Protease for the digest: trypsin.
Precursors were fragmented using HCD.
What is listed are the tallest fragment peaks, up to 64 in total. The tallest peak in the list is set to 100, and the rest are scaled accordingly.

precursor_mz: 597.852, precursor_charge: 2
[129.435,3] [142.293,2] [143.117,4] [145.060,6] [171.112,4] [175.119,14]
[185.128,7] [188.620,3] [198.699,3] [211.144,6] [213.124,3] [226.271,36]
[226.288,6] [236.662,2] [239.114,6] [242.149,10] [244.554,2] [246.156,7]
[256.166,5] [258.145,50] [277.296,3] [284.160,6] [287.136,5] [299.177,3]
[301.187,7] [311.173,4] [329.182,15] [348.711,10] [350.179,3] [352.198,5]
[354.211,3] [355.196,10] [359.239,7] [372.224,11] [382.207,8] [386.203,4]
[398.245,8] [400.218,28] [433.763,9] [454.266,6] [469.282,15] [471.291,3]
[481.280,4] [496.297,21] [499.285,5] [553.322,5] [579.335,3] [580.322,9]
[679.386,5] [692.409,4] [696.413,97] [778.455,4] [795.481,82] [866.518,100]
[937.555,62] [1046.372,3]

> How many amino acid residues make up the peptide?
Residues: 12.

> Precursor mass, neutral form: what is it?
Using (m/z − 1.00728) × 2, the mass is 1193.689 Da.

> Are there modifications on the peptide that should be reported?
None to report.

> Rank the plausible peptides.
SGLAAVVTHLAR
Estimated confidence: 0.99

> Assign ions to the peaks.
866.518: y(8)
696.413: y(6)
795.481: y(7)
937.555: y(9)
258.145: b(3)
400.218: b(5)
496.297: y(4)
469.282: y(9)++
329.182: b(4)
175.119: y(1)
372.224: a(5)
242.149: int. GLA
348.711: y(6)++
580.322: y(5)-NH3
433.763: y(8)++
398.245: y(7)++
382.207: b(5)-H2O
359.239: y(3)
246.156: y(2)
301.187: a(4)
185.128: int. LA
145.060: b(2)
239.114: int. TH
352.198: int. THL
499.285: b(6)
256.166: int. LAA
679.386: y(6)-NH3
778.455: y(7)-NH3
311.173: b(4)-H2O
171.112: int. GL
481.280: b(6)-H2O
143.117: int. GL-CO
579.335: y(5)-H2O
471.291: a(6)

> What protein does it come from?
tRNA-binding domain-containing protein (CHLRE_03g145967v5, A0A2K3DVD7, Chlamydomonas reinhardtii), residues 41 to 52.

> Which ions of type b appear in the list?
b2, b3, b4, b5 and b6.

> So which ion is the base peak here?
It is y(8) at m/z 866.518: the last 8 residues (AVVTHLAR), charge 1+.